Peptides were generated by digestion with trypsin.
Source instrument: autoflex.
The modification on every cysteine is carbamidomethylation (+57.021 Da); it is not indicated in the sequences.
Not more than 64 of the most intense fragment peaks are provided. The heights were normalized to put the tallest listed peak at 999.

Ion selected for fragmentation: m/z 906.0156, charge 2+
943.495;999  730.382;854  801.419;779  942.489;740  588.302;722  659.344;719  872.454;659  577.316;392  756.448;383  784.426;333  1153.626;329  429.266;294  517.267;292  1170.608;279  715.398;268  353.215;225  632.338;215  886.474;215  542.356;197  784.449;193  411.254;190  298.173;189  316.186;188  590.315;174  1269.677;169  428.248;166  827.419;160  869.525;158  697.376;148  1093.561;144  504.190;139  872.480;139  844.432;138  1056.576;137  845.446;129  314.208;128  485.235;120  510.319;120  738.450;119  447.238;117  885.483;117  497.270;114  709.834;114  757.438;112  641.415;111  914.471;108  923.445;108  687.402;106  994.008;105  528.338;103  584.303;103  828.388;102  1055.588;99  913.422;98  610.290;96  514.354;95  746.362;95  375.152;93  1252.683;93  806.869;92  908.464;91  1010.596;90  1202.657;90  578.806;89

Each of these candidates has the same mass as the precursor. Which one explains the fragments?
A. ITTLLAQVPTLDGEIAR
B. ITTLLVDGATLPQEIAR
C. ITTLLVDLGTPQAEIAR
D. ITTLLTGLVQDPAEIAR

The answer is ITTLLVDLGTPQAEIAR, option C. The matched b and y ions number 4 for A, 8 for B, 12 for C and 4 for D.

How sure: 99%
Interpreted peaks:
298.173: b3-H2O
316.186: b3
411.254: b4-H2O
429.266: b4
542.356: b5
641.415: b6
738.450: b7-H2O
756.448: b7
784.426: y7
869.525: b8
885.483: y8
942.489: y9
1055.588: y10
1170.608: y11
1269.677: y12